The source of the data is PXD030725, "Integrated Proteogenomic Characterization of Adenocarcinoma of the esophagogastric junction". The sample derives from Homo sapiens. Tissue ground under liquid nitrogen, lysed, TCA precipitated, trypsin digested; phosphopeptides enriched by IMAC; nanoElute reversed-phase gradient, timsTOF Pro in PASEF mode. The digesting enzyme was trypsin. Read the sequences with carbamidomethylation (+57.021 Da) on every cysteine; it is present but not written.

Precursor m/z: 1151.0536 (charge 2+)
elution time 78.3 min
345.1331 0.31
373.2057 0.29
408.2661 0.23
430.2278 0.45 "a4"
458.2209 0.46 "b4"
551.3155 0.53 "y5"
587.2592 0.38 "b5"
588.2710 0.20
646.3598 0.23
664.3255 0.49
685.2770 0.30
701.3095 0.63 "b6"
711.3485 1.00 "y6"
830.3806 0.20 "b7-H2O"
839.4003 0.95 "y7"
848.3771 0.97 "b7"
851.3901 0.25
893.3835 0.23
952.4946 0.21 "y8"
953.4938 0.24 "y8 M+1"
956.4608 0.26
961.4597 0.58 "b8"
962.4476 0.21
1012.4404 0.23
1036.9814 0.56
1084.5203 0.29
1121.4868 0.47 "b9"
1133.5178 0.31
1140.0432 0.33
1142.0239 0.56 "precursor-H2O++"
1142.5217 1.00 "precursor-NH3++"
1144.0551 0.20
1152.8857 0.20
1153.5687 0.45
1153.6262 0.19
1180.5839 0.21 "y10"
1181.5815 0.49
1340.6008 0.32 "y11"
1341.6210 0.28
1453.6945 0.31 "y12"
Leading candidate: TQDLENFLCNNLQCGSFLK
Certainty: 90%
PTMs: only the fixed ones | Elemental formula: C98H153N27O33S2 | Calculated mass: 2300.0566 Da | Precursor mass error: +15.7 ppm | Matched intensity: 59% | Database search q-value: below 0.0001 | Residues whose order the peaks leave open: T1-L4, G15-K19